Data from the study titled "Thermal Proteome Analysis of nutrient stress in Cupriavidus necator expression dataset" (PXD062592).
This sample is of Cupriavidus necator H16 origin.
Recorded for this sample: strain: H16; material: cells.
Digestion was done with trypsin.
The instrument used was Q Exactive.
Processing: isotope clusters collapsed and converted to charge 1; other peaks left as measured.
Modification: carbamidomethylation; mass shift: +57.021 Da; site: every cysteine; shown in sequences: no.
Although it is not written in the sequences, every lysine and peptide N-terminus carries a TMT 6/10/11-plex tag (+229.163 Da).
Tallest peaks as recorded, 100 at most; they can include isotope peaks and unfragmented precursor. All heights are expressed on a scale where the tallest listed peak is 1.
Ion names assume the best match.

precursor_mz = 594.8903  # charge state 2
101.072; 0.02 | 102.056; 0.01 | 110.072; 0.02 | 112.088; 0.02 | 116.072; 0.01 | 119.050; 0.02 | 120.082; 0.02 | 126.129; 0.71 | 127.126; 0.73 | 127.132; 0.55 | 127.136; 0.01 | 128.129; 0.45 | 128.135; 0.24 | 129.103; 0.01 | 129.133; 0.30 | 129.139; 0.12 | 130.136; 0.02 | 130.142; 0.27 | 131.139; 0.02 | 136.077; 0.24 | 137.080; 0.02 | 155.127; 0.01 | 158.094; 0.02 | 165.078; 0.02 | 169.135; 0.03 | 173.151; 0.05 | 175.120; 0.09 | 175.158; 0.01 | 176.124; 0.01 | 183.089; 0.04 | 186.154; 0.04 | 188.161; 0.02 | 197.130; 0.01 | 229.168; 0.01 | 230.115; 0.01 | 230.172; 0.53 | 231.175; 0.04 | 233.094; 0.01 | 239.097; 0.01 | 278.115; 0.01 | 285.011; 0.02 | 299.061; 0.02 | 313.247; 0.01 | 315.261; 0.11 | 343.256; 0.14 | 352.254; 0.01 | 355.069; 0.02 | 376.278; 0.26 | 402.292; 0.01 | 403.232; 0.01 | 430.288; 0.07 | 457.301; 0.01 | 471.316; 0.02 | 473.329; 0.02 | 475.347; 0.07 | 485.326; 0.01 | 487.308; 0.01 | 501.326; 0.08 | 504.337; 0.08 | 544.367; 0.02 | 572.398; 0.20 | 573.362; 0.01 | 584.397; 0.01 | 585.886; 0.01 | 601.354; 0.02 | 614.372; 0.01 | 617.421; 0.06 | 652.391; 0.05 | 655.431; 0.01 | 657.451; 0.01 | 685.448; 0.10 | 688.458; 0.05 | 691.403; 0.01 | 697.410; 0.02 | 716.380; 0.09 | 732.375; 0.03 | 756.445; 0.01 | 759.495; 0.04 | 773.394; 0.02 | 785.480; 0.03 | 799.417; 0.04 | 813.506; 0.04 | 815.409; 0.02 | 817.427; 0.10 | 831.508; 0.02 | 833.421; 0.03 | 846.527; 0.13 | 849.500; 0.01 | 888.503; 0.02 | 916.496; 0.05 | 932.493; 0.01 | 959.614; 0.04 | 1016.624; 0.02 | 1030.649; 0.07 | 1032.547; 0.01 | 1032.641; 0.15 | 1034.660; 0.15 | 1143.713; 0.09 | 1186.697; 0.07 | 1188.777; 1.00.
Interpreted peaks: [(376.278, "y1"), (504.337, "y2"), (617.421, "y3"), (688.458, "y4"), (759.495, "y5"), (846.527, "y6"), (343.256, "b1"), (430.288, "b2"), (501.326, "b3"), (685.448, "b5"), (813.506, "b6"), (487.308, "y2-17"), (315.261, "a1"), (402.292, "a2"), (473.329, "a3"), (657.451, "a5"), (585.886, "precursor-18^2"), (1188.777, "precursor"), (230.115, "internal SAA"), (101.072, "imm Q"), (230.172, "cleaved tag"), (126.129, "tag reporter"), (127.126, "tag reporter"), (127.132, "tag reporter"), (127.136, "tag reporter"), (128.129, "tag reporter"), (128.135, "tag reporter"), (129.133, "tag reporter"), (129.139, "tag reporter"), (130.136, "tag reporter"), (130.142, "tag reporter"), (131.139, "tag reporter"), (231.175, "cleaved tag iso1")]
Peptide: LSAALQK
Confidence: almost certain, 99%
PTMs: only the fixed ones
Monoisotopic mass: 1187.7644 Da
Error: +1.4 ppm
Matched intensity: 72%
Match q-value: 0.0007
Neutral mass: 1187.766 Da